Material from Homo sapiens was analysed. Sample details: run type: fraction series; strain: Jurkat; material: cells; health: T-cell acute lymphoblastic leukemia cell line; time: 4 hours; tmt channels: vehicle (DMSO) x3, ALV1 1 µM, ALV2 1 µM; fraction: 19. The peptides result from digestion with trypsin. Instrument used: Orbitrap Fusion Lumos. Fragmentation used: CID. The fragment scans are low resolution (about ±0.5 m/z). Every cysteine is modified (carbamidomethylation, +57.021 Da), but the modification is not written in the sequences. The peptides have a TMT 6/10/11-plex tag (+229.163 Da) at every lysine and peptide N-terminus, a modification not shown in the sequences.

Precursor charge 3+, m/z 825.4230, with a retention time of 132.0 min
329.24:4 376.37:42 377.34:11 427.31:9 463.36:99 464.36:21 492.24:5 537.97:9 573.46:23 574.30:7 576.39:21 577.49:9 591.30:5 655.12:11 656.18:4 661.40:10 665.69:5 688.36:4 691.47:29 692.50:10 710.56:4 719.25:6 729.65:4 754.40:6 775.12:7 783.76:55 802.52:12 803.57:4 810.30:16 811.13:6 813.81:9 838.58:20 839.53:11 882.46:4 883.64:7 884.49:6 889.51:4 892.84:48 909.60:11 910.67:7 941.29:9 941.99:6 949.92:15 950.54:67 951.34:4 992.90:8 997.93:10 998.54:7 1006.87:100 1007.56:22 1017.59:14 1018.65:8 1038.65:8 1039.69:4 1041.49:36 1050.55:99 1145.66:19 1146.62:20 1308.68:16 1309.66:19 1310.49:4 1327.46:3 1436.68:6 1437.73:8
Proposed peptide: Q(deam)TIDNSQGAYQEAFDISK [likely]; or QTIDN(deam)SQGAYQEAFDISK [unlikely]
The peaks do not settle the modification site.
Protein match: 14-3-3 protein theta (YWHAQ, P27348)
Organism: Homo sapiens
Labelled peaks (best match):
376.37  y1
377.34  y1 isotope
463.36  y2
464.36  y2 isotope
537.97  b8++
573.46  b3
574.30  b3 isotope
576.39  y3
577.49  y3 isotope
655.12  b10++
665.69  y9++
688.36  b4
691.47  y4
692.50  y4 isotope
729.65  y11++
783.76  b12++
802.52  b5
803.57  b5 isotope
838.58  y5
839.53  y5 isotope
883.64  b14-H2O++
889.51  b6
892.84  b14++
909.60  y6
910.67  y6 isotope
941.29  b15-H2O++
949.92  b15++
1006.87  b16++
1017.59  b7
1018.65  b7 isotope
1038.65  y7
1039.69  y7 isotope
1145.66  b9
1308.68  b10
1436.68  b11